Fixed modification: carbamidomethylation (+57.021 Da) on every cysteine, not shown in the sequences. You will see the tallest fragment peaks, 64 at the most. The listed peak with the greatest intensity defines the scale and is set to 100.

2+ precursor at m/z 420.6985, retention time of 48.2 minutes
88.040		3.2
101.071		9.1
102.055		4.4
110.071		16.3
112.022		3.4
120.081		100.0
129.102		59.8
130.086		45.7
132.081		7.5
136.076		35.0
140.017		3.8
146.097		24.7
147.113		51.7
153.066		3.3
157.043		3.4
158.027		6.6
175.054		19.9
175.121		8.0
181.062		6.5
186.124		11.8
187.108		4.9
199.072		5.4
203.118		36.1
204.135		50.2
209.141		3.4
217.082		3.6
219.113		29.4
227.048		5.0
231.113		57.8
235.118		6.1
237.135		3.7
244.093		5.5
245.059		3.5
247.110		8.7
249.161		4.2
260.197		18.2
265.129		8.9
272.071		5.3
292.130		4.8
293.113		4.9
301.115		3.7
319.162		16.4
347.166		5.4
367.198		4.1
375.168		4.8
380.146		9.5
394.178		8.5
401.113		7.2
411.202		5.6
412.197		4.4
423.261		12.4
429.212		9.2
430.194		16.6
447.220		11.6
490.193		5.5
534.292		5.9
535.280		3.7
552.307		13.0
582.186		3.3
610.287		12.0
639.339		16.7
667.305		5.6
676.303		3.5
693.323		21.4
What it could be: {"[+26.0157]-FGYQDGK": "85%"}
PTMs: an acetaldehyde adduct on the N-terminus; Theoretical neutral mass: 839.3814 Da; Mass error: +1.3 ppm; Share of listed intensity explained: 65%; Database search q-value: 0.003; Observed mass: 839.382 Da; Stretches of unproven order: none
Fragment ions: 88.040 immonium D, 101.071 immonium Q, 120.081 immonium F, 129.102 y1-H2O, 130.086 y1-NH3, 136.076 immonium Y, 146.097 a1, 147.113 y1, 186.124 y2-H2O, 187.108 y2-NH3, 203.118 a2, 204.135 y2, 231.113 b2, 244.093 internal QD, 292.130 internal YQ, 301.115 internal QDG, 319.162 y3, 394.178 b3, 429.212 y4-H2O, 430.194 y4-NH3, 447.220 y4, 610.287 y5, 667.305 y6

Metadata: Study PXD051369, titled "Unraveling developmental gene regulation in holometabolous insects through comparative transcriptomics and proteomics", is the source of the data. The analysed material came from Bombyx mori. Sample details: material: whole animal; time: egg, freshly laid (white); stage: egg. The proteins were cleaved with trypsin. Instrument: Orbitrap Exploris 480 (fragmentation by HCD).